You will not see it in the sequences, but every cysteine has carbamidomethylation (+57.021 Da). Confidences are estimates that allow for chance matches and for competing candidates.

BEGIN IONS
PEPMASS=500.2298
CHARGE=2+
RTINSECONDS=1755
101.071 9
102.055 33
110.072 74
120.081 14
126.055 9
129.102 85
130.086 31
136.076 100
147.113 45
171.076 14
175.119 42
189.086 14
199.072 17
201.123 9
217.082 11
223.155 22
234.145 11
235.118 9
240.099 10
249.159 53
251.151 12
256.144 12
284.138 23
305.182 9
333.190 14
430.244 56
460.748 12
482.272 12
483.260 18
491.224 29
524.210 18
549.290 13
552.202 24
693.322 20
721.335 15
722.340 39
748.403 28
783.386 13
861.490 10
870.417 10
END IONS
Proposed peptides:
- ESSEHPWK (prob. 0.99)
Modified residues: none
Elemental formula: C44H62N12O15
Calculated mass: 998.4458 Da
Error: -0.7 ppm
Matched intensity: 47%
Cleavages seen: 5 of 7
Peak identities: a1 = 102.06 | imm H = 110.07 | y1-H2O = 129.10 | y1-NH3 = 130.09 | y1 = 147.11 | a2 = 189.09 | b2-H2O = 199.07 | b2 = 217.08 | y2 = 333.19 | y3 = 430.24 | precursor-H2O++ = 491.22 | y4-H2O = 549.29 | b5-H2O = 552.20 | y6 = 783.39 | y7 = 870.42

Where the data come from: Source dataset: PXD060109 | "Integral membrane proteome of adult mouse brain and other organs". Organism(s): Mus musculus. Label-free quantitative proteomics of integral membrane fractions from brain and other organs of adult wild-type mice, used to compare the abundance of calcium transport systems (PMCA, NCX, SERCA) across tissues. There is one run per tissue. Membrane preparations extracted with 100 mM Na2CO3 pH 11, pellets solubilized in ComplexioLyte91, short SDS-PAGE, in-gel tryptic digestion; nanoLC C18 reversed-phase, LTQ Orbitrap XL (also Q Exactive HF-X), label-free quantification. Sample conditions: genotype: wild type; material: lung; extract: integral membrane fraction (carbonate-extracted); time: adult. Digestion protease: trypsin.